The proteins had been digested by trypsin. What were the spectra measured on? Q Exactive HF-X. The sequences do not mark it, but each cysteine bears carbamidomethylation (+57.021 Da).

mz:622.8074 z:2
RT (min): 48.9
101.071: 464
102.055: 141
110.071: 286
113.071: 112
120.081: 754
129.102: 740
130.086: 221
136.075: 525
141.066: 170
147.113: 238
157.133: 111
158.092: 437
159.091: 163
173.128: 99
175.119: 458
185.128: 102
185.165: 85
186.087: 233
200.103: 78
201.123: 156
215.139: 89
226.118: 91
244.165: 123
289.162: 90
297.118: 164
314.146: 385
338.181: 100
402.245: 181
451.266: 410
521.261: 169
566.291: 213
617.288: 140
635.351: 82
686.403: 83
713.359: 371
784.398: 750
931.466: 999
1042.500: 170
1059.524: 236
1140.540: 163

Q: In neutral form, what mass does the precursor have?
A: 1243.600 Da = 2 × (m/z − 1.00728).

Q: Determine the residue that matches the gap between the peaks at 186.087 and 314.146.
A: Delta = 128.059; match: glutamine (Q) (residue mass 128.059).

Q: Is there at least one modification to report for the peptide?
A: No, none.

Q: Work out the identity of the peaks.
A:
101.071,immonium Q
120.081,immonium F
136.075,immonium Y
158.092,a2
175.119,y1
186.087,b2
200.103,internal-AQ
297.118,b3-NH3
314.146,b3
338.181,y2
451.266,y3
521.261,y8-H2O²⁺
566.291,y4
713.359,y5
784.398,y6
931.466,y7
1042.500,y8-NH3
1059.524,y8

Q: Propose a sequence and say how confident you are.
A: NAQFAFDLYR
Match confidence: 0.99

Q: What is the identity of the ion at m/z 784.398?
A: The ion y6 accounts for m/z 784.398: the last 6 residues (AFDLYR), charge 1+.

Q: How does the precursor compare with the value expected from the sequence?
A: theoretical_mz=622.8066; error=+1.3 ppm.

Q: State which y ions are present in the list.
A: y1, y2, y3, y4, y5, y6, y7 and y8.

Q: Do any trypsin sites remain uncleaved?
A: Missed cleavages: none.